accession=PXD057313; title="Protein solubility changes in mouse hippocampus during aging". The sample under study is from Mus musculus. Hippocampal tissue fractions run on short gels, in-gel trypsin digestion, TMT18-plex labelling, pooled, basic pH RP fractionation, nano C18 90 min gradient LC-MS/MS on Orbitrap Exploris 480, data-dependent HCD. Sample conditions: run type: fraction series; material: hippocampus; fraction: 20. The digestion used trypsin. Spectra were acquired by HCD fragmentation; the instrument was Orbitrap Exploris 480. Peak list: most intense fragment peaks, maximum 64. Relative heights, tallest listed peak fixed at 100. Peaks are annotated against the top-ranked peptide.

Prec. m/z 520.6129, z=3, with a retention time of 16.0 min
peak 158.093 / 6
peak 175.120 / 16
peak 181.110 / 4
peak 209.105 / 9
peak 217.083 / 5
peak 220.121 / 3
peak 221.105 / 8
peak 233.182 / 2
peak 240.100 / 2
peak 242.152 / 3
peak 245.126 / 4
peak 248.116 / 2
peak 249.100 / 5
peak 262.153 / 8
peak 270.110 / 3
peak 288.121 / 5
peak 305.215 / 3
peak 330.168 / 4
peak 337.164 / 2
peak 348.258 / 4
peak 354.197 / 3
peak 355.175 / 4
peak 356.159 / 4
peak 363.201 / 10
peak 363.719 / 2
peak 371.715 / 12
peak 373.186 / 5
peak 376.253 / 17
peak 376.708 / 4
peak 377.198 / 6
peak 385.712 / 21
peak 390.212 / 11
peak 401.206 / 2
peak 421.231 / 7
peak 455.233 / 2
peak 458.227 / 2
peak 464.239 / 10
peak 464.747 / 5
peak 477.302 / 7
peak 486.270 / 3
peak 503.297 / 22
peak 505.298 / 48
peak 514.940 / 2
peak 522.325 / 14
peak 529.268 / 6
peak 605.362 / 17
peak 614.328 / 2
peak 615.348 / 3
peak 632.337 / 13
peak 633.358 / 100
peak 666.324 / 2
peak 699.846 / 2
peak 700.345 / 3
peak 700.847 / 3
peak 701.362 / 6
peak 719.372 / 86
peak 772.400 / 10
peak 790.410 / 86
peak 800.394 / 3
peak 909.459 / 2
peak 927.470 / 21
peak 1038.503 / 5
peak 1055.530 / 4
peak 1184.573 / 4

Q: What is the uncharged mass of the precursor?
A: Mass (neutral) 1558.817 Da, computed as (m/z − 1.00728) × 3.

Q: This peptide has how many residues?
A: 11 residues.

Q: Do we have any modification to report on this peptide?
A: Yes, report a TMTpro tag on the N-terminus.

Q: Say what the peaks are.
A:
158.093 y1-NH3
175.120 y1
181.110 internal-HA-CO
209.105 internal-HA
217.083 internal-SE
242.152 internal-LQ
245.126 y2-NH3
262.153 y2
270.110 internal-ASE-H2O
288.121 internal-ASE
305.215 cleaved tag
330.168 internal-SEL
337.164 internal-QHA
348.258 a1
373.186 y3-NH3
376.253 b1
376.708 b4-H2O++
377.198 b4-NH3++
385.712 b4++
390.212 y3
401.206 internal-ASEL
421.231 b5++
455.233 y8-H2O++
458.227 internal-SELQ
464.239 y8++
464.747 b6++
477.302 a2
486.270 y4-NH3
503.297 y4
505.298 b2
514.940 precursor-NH3+++
529.268 b7++
605.362 a3
614.328 y5-H2O
615.348 b3-H2O
632.337 y5
633.358 b3
701.362 y6-H2O
719.372 y6
772.400 y7-H2O
790.410 y7
909.459 y8-H2O
927.470 y8
1038.503 y9-NH3
1055.530 y9
1184.573 y10

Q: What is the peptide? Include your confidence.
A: {"(+304.21)-AEQHASELQSR": "confident, 99%"}